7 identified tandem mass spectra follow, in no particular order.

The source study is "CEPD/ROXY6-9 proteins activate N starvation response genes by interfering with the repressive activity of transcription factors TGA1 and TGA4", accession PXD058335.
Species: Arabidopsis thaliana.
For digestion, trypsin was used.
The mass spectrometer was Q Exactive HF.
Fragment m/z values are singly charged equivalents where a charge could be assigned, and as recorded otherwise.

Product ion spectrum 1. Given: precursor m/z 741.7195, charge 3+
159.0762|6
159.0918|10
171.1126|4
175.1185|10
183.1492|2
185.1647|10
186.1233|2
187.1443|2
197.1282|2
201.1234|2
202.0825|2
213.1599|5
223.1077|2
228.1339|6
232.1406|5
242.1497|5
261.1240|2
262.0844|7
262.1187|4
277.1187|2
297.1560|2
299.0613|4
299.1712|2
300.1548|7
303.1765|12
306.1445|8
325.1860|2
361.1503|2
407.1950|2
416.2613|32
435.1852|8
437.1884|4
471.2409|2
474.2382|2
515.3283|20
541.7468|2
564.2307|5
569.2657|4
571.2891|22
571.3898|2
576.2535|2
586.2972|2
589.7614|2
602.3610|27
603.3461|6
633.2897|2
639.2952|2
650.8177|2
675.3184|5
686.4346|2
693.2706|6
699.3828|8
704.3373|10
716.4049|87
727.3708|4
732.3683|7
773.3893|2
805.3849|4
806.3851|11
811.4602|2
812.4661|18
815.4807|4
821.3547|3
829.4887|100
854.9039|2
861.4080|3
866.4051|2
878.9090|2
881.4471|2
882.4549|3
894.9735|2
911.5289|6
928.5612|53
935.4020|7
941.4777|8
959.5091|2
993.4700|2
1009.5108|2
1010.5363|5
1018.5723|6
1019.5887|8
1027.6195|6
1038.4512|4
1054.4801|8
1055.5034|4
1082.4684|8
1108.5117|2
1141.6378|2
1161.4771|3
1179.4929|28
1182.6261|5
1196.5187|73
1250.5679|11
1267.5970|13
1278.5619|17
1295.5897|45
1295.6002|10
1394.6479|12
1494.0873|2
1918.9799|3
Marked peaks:
y1 175.1185
y2 232.1406
y3 303.1765
y4 416.2613
y5 515.3283
y6 602.3610
y7 716.4049
y8 829.4887
y9 928.5612
y10 1027.6195
y16²⁺ 894.9735
y17²⁺ 959.5091
b2 159.0762
b3 306.1445
b4 435.1852
b5 564.2307
b6 693.2706
b7 821.3547
b8 935.4020
b9 1082.4684
b9²⁺ 541.7468
b10 1196.5187
b11 1295.5897
b12 1394.6479
b15²⁺ 854.9039
y7-NH3 699.3828
y8-NH3 812.4661
y9-NH3 911.5289
b10-NH3 1179.4929
b10-H2O²⁺ 589.7614
b11-NH3 1278.5619
b11-H2O²⁺ 639.2952
a9 1054.4801
a11 1267.5970
int VL-CO 185.1647
int NS 202.0825
int VL 213.1599
int LN 228.1339
int IAG 242.1497
int NF 262.1187
int FE 277.1187
Putative IDs:
#1 TGFEEEKNFNVVLNSVIAGR: 99%
Mods: none
Share of listed intensity explained: 73%
Stretches of unproven order: T1-G2

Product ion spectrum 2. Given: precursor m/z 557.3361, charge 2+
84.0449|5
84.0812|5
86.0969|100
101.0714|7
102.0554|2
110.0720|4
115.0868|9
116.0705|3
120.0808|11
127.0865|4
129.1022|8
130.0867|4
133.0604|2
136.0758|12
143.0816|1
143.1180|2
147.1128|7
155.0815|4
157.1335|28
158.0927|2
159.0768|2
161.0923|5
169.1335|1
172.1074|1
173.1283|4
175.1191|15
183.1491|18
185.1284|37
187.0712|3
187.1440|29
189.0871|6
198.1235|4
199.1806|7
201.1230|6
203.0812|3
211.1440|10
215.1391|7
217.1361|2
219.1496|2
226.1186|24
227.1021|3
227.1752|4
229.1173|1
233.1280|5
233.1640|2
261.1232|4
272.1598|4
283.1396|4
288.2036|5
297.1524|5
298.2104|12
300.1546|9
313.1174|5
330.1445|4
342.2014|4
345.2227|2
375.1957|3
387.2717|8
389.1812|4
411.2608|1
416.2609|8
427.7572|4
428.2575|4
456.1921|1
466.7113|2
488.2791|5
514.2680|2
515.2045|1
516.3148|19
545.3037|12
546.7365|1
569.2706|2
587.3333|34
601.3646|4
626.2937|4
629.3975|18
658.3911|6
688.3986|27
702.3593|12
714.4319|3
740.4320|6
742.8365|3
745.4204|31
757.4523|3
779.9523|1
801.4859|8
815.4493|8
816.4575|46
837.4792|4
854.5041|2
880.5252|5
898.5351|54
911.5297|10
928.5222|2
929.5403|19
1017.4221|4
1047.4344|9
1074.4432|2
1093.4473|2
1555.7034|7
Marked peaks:
y1 175.1191
y2 288.2036
y3 345.2227
y4 416.2609
y5 545.3037
y6 658.3911
y7 745.4204
y8 816.4575
y9 929.5403
b2 185.1284
b3 298.2104
y1-NH3 158.0927
y9-H2O 911.5297
a2 157.1335
int IAS 272.1598
immonium E-H2O 84.0449
immonium L/I 86.0969
immonium E 102.0554
Putative IDs:
#1 ALIASLEAGLR: 99%
Mods: none
Share of listed intensity explained: 38%
Stretches of unproven order: A1-L2

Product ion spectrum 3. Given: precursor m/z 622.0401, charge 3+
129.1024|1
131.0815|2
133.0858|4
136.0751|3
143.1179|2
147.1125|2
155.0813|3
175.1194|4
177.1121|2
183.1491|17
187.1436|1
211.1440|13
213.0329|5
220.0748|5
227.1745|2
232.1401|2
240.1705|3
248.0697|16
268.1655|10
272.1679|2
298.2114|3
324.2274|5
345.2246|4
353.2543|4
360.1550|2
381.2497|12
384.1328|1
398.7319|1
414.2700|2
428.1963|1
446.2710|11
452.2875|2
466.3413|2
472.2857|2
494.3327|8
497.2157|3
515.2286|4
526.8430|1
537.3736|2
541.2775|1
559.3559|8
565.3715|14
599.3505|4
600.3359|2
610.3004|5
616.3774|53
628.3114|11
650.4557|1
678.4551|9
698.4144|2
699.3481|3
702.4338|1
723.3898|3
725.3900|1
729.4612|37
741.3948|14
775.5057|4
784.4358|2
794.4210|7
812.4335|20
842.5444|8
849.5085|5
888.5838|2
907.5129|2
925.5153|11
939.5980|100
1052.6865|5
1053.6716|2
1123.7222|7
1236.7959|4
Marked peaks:
y1 175.1194
y2 232.1401
y3 345.2246
y4 446.2710
y5 559.3559
y6 616.3774
y7 729.4612
y8 842.5444
y9 939.5980
y10 1052.6865
y10²⁺ 526.8430
y11 1123.7222
y12 1236.7959
b2 248.0697
b5 515.2286
b6 628.3114
b7 741.3948
b8 812.4335
b9 925.5153
y6-NH3 599.3505
b4-H2O 384.1328
b5-H2O 497.2157
b6-H2O 610.3004
b7-H2O 723.3898
b8-H2O 794.4210
b9-H2O 907.5129
a2 220.0748
a8 784.4358
int PG 155.0813
int LP-CO 183.1491
int LP 211.1440
int II 227.1745
int PGI 268.1655
int ILA 298.2114
int LPI 324.2274
int PGII 381.2497
int C[Carbamidomethyl]PGI 428.1963
int PGIIL 494.3327
int PGIILA 565.3715
Putative IDs:
#1 SC[Carbamidomethyl]PGIILALPILGITIGR: 99%
Mods: carbamidomethylation on C2
Share of listed intensity explained: 85%
Stretches of unproven order: S1-C2, P3-I5

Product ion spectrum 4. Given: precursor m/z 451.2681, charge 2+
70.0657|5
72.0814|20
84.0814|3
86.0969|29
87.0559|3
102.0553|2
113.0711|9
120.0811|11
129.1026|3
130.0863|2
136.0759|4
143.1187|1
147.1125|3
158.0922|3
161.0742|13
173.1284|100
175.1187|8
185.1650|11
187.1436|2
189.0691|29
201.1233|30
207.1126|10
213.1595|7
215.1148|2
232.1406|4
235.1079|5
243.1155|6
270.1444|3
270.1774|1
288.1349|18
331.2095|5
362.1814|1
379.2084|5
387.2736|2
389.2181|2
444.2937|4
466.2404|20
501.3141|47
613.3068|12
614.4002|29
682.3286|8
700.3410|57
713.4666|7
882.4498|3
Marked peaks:
y1 175.1187
y2 232.1406
y3 331.2095
y4 444.2937
y5 501.3141
y6 614.4002
y7 713.4666
b2 189.0691
b3 288.1349
y1-NH3 158.0922
y2-NH3 215.1148
a2 161.0742
int VL-CO 185.1650
int VL 213.1595
immonium V 72.0814
immonium L/I 86.0969
Putative IDs:
#1 GMVLGIVGR: 99%
Mods: none
Share of listed intensity explained: 43%
Stretches of unproven order: G1-M2

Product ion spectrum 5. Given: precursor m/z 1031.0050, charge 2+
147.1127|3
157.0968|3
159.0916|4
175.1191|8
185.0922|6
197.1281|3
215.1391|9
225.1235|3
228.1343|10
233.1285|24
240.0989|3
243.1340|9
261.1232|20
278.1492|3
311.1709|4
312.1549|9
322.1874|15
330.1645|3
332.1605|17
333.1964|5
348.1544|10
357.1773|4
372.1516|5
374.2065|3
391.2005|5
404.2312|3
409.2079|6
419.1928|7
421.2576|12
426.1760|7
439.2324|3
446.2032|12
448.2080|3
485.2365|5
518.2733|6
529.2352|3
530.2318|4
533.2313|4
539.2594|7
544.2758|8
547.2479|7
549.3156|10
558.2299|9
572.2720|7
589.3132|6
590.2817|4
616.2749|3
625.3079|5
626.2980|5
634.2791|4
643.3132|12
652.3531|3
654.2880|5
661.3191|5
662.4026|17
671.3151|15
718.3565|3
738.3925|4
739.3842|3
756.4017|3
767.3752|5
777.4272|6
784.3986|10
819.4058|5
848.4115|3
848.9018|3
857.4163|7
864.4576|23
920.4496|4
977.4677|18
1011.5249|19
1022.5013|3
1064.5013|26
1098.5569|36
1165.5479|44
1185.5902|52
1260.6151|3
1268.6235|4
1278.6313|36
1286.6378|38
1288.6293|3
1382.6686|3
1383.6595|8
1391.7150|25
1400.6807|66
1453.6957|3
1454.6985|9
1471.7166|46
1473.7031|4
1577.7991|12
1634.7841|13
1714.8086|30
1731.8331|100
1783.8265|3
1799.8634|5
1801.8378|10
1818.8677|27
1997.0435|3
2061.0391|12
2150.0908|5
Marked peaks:
y1 175.1191
y2 322.1874
y3 421.2576
y4 549.3156
y5 662.4026
y6 777.4272
y7 864.4576
y8 1011.5249
y9 1098.5569
y10 1185.5902
y11 1286.6378
y12 1400.6807
y13 1471.7166
y14 1634.7841
y15 1731.8331
y16 1818.8677
b2 243.1340
b3 330.1645
b5 590.2817
b6 661.3191
y3-NH3 404.2312
y11-H2O 1268.6235
y12-H2O 1382.6686
y12-NH3 1383.6595
y13-H2O 1453.6957
y13-NH3 1454.6985
y15-NH3 1714.8086
y15-H2O²⁺ 857.4163
y16-NH3 1801.8378
b2-H2O 225.1235
b3-H2O 312.1549
b4-H2O 409.2079
b5-H2O 572.2720
b6-H2O 643.3132
a2 215.1391
int SP-CO 157.0968
int SP 185.0922
int QV 228.1343
int PY-CO 233.1285
int PY 261.1232
int PYA 332.1605
int SPY 348.1544
int DLQ 357.1773
int SPYA 419.1928
int PYAN 446.2032
int PYANT 547.2479
int PYANTS 634.2791
Putative IDs:
#1 ELSPYANTSSFSDLQVFR: 99%
Mods: none
Share of listed intensity explained: 66%
Stretches of unproven order: E1-L2

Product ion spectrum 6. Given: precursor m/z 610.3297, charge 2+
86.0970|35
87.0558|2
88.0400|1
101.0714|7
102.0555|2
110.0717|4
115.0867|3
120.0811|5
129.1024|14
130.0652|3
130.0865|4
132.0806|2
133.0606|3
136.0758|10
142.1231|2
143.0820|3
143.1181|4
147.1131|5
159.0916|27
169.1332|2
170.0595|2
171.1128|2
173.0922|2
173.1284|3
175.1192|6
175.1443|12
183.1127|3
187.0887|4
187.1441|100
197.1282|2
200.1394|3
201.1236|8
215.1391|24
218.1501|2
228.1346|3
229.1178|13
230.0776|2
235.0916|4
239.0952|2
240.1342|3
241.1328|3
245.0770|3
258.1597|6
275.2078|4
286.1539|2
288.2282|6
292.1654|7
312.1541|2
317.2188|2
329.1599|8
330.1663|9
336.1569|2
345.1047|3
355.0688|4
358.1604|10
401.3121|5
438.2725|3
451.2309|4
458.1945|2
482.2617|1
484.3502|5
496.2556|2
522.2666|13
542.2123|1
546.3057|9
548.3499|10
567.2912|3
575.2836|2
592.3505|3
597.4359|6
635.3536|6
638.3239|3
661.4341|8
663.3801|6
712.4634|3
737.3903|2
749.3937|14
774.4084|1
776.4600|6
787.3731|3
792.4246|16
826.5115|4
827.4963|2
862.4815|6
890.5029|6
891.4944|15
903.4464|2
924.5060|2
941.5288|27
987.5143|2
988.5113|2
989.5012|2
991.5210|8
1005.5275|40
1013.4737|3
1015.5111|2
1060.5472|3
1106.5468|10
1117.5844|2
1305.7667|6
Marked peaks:
y1 147.1131
y2 218.1501
y3 317.2188
y5 592.3505
y6 663.3801
y7 792.4246
y8 891.4944
b2 143.0820
b3 329.1599
b8 903.4464
y1-H2O 129.1024
y1-NH3 130.0865
y2-H2O 200.1394
y2-NH3 201.1236
y7-H2O 774.4084
y9-NH3 1060.5472
a2 115.0867
immonium Q 101.0714
immonium E 102.0555
immonium F 120.0811
immonium W 159.0916
Putative IDs:
#1 AAWVEAFQVAK: 99%
Mods: none
Share of listed intensity explained: 20%
Stretches of unproven order: F7-Q8

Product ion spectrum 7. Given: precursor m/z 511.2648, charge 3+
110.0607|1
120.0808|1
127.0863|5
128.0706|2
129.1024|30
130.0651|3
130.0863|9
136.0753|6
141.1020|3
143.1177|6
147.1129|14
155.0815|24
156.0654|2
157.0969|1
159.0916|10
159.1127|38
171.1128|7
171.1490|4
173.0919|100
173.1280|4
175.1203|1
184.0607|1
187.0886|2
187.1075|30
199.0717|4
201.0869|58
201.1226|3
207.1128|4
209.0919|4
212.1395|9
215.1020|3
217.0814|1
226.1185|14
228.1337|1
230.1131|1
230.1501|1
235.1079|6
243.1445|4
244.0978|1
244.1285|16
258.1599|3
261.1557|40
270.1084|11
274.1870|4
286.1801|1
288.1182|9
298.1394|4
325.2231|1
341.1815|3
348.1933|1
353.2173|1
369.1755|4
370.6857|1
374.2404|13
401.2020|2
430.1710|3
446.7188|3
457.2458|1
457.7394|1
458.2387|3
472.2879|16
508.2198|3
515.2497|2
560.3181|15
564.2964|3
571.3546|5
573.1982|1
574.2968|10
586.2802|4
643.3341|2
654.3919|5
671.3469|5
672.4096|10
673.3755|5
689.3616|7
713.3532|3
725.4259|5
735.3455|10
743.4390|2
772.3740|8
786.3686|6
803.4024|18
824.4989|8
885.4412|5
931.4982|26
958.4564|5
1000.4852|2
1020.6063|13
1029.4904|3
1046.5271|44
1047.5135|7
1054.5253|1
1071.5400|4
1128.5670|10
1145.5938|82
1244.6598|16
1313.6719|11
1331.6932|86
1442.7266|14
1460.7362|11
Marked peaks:
y1 147.1129
y2 261.1557
y3 374.2404
y4 560.3181
y5 689.3616
y6 803.4024
y7 931.4982
y8 1046.5271
y9 1145.5938
y10 1244.6598
y11 1331.6932
y12 1460.7362
b2 201.0869
b3 288.1182
y1-H2O 129.1024
y1-NH3 130.0863
y2-H2O 243.1445
y2-NH3 244.1285
y5-H2O 671.3469
y7-H2O²⁺ 457.2458
y7-NH3²⁺ 457.7394
y8-NH3 1029.4904
y8-NH3²⁺ 515.2497
y9-NH3 1128.5670
y9-H2O²⁺ 564.2964
y11-H2O 1313.6719
y12-H2O 1442.7266
b3-H2O 270.1084
b4-H2O 369.1755
a2 173.0919
int SV-CO 159.1127
int SV 187.1075
int ES-H2O 199.0717
int VD 215.1020
int ES 217.0814
int IN 228.1337
int SVVD 401.2020
int NEW 430.1710
immonium W 159.0916
Putative IDs:
#1 AESVVDKNEWINK: 99%
Mods: none
Share of listed intensity explained: 73%
Stretches of unproven order: none